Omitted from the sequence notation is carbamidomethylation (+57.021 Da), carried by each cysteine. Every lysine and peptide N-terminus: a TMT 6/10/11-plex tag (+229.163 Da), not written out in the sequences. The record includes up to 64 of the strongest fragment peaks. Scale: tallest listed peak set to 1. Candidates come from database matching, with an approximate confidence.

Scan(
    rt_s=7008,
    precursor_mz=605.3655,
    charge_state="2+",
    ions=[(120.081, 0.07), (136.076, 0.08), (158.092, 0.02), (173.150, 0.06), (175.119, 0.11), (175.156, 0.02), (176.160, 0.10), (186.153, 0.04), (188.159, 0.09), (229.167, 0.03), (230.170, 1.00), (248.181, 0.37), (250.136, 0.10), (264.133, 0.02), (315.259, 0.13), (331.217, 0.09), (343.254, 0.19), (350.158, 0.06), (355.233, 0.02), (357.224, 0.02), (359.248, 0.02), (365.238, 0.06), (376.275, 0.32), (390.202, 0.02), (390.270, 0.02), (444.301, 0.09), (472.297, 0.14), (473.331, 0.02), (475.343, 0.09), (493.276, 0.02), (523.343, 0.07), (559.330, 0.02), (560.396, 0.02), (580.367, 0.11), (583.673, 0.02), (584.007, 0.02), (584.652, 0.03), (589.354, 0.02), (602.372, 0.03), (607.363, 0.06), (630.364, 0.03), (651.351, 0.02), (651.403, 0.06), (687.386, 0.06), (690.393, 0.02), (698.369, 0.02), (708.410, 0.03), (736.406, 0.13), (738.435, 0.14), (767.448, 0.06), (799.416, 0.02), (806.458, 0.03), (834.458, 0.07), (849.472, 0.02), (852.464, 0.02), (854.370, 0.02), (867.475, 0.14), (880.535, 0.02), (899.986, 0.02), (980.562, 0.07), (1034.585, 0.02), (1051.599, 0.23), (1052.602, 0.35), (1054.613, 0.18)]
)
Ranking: {"LSEAGFK": "low", "LESAGFK": "low"}
The order of two neighbouring residues is in doubt.
Assigned peaks (first sequence): 120.081 imm(F); 230.170 tag ion; 315.259 a1; 343.254 b1; 359.248 y1-NH3; 376.275 y1; 523.343 y2; 559.330 b3; 580.367 y3; 602.372 a4; 630.364 b4; 651.403 y4; 687.386 b5; 806.458 a6; 834.458 b6; 849.472 y6-H2O; 867.475 y6

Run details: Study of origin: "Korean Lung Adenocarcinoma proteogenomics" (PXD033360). Species of origin: Homo sapiens. Sample conditions: material: lung tissue; clinical group: never-smoker lung adenocarcinoma without EGFR or ALK alteration; extract: tryptic peptides, high-pH reversed-phase fraction, global proteome; fraction: 6. Proteins were proteolysed with trypsin. Mass spectrometer: Q Exactive. Fragmentation method: HCD.